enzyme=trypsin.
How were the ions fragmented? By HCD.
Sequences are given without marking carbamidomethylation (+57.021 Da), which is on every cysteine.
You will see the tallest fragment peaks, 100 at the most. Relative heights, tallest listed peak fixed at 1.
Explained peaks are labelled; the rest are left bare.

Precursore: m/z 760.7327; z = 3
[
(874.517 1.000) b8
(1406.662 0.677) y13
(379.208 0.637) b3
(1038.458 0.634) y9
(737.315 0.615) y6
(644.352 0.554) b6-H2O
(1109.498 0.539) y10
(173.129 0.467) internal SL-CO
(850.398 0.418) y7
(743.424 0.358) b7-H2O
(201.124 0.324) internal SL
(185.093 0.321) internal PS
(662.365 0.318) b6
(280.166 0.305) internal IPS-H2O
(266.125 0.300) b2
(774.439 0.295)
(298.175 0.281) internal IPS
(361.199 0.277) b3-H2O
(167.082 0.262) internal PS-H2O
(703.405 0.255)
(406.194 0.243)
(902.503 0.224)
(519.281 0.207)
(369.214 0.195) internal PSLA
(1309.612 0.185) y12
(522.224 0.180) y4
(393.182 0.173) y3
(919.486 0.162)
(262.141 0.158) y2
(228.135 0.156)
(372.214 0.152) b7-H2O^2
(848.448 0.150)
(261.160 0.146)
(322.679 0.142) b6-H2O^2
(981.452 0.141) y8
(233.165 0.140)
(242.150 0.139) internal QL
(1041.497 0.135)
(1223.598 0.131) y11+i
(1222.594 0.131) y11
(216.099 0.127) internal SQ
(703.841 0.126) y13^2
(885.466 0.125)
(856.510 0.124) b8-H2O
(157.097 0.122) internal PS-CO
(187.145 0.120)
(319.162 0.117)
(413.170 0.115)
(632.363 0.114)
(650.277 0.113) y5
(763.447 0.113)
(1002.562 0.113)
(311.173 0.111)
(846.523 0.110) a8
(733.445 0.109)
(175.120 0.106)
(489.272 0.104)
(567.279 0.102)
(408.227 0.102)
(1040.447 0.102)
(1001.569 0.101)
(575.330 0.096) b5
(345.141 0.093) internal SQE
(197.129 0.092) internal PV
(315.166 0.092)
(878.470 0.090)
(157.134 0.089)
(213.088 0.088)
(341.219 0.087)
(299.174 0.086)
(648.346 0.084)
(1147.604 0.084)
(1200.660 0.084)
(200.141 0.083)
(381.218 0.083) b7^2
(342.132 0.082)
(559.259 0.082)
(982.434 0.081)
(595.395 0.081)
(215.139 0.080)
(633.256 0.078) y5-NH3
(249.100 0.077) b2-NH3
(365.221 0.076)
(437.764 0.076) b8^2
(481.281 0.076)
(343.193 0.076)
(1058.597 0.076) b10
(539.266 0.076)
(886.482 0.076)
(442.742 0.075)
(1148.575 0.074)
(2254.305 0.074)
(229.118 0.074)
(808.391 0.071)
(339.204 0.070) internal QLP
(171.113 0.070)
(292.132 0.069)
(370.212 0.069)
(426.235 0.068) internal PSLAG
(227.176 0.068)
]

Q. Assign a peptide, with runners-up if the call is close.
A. HQLPVSVIPSLAGMISQEMDK (firm)

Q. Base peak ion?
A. What appears at m/z 874.517 is b8, namely the first 8 residues (HQLPVSVI), charge 1+.

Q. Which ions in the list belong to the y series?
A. y2, y3, y4, y5, y6, y7, y8, y9, y10, y11, y12 and y13.

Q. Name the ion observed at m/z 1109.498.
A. m/z 1109.498 = y10; the last 10 residues (AGMISQEMDK), charge 1+.

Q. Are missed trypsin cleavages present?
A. None.